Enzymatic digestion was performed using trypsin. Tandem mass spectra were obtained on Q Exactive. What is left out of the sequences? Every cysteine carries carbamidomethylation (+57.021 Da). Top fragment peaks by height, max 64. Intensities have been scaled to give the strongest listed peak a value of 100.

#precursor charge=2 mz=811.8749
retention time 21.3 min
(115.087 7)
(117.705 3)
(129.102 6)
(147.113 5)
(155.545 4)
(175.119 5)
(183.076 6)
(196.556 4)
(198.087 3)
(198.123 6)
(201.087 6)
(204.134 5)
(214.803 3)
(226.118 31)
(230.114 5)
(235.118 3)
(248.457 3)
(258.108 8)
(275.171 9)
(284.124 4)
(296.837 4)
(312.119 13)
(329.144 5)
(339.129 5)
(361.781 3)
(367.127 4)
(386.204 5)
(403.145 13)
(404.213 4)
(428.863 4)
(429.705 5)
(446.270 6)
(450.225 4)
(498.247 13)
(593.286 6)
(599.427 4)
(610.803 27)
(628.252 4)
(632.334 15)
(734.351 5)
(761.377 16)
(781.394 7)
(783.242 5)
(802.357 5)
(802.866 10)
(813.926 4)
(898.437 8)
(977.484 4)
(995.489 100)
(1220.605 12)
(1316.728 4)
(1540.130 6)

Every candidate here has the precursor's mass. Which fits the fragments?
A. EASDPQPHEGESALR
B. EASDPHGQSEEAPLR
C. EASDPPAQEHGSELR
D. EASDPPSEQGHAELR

Option A: EASDPQPHEGESALR. b and y ions that find a matching peak: 12 for A, 5 for B, 5 for C and 5 for D.

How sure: 0.99
Ions assigned: y1 at 175.119; b2-18 at 183.076; int PQ-28 at 198.123; b2 at 201.087; int PQ at 226.118; int PH at 235.118; b4 at 403.145; y4 at 446.270; y9(2+) at 498.247; y11(2+) at 610.803; b6 at 628.252; y6 at 632.334; y7 at 761.377; p-18(2+) at 802.866; y8 at 898.437; y9-18 at 977.484; y9 at 995.489; y11 at 1220.605